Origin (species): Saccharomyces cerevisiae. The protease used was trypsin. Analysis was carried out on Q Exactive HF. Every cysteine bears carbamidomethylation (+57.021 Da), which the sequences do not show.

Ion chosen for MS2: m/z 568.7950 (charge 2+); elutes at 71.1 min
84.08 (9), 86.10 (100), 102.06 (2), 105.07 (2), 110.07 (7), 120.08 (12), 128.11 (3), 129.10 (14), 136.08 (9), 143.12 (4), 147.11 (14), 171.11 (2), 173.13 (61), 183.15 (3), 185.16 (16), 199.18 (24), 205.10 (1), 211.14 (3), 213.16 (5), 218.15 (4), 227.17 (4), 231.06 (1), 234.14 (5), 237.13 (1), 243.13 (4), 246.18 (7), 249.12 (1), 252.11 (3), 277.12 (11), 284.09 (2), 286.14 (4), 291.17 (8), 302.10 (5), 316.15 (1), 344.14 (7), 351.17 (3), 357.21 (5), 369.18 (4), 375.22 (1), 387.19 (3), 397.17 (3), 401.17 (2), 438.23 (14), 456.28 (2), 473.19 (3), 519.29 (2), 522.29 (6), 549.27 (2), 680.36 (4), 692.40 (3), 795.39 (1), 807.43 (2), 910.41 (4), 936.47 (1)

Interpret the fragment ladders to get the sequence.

The precursor at m/z 568.7950 with charge 2+ has a neutral mass of 1135.575 Da.

y ladder, read from the C-terminal end, beginning with water plus a proton (19.018):
y1 147.11: +128.09 = K
y2 234.14: +87.03 = S
y3 291.17: +57.03 = G
y4 438.23: +147.06 = F
y6 680.36: +242.13 = a gap (could be E + L/I, or K + N, in either order)
y7 795.39: +115.03 = D
y8 910.41: +115.02 = D
Intact peptide (MH+) less the final y ion: 226.17 = perhaps L/I + L/I

Result: [226.17 Da]DD[242.13 Da]FGSK, incomplete where a mass is shown.

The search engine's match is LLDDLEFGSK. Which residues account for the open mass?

- LL: calculated 226.168, observed 226.17
- LE: calculated 242.127, observed 242.13
The peptide's calculated mass is 1135.576 Da.

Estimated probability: 0.99
Peak labels:
86.10	Imm-L/I
199.18	a2
129.10	y1-H2O
147.11	y1
438.23	y4
120.08	Imm-F
277.12	int. EF
84.08	Imm-K-NH3
291.17	y3
344.14	int. LDD
234.14	y2
243.13	int. LE
910.41	y8
227.17	b2
680.36	y6
473.19	int. DDLE
102.06	Imm-E
549.27	y5-H2O
205.10	int. FG
231.06	int. DD
249.12	int. EF-CO
795.39	y7